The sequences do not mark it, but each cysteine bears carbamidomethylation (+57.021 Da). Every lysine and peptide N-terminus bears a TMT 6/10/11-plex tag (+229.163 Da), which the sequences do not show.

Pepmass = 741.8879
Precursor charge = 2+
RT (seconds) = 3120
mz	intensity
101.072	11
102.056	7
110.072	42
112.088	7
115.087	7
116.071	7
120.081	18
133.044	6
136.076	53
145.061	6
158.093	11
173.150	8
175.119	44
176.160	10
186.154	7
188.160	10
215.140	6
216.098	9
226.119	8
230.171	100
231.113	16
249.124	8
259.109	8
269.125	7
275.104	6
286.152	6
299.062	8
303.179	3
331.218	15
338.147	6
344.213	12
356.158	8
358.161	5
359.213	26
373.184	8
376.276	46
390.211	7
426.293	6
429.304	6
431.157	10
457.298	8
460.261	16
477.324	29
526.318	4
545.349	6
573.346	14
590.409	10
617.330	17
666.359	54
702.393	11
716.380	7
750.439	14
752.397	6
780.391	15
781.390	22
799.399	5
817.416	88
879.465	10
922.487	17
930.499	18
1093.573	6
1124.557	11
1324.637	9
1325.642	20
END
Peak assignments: {"230.171": "tag ion", "817.416": "b5+", "666.359": "y5+", "136.076": "Y immonium", "175.119": "y1+", "359.213": "b1+", "781.390": "y6+", "930.499": "b6+", "460.261": "b2+", "331.218": "a1+", "573.346": "b3+", "158.093": "y1-NH3+", "101.072": "Q immonium", "702.393": "b4+", "1124.557": "y9+", "216.098": "int(SQ)", "373.184": "y3-NH3+", "112.088": "R-NH3 immonium", "390.211": "y3+", "102.056": "E immonium", "215.140": "int(TL)", "286.152": "y2-NH3+", "1093.573": "b7+", "545.349": "a3+", "799.399": "b5-H2O+", "358.161": "int(LED)", "303.179": "y2+"}
Possible sequences:
* ETLEDLYSQR, 99%
Mods: only the fixed ones; Mass error: +3.2 ppm; Matched intensity: 56%; Source protein: Xin actin-binding repeat-containing protein 2 (Xirp2, Q4U4S6); Position in protein: 1325-1334; Taxon: Mus musculus; Precursor neutral mass: 1481.761 Da; Order not shown by the fragments: none

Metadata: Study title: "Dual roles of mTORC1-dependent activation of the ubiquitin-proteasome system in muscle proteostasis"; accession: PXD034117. The sample comes from Mus musculus. Conditions of this sample: material: skeletal muscle. The proteins underwent trypsin digestion. MS used: Q Exactive HF.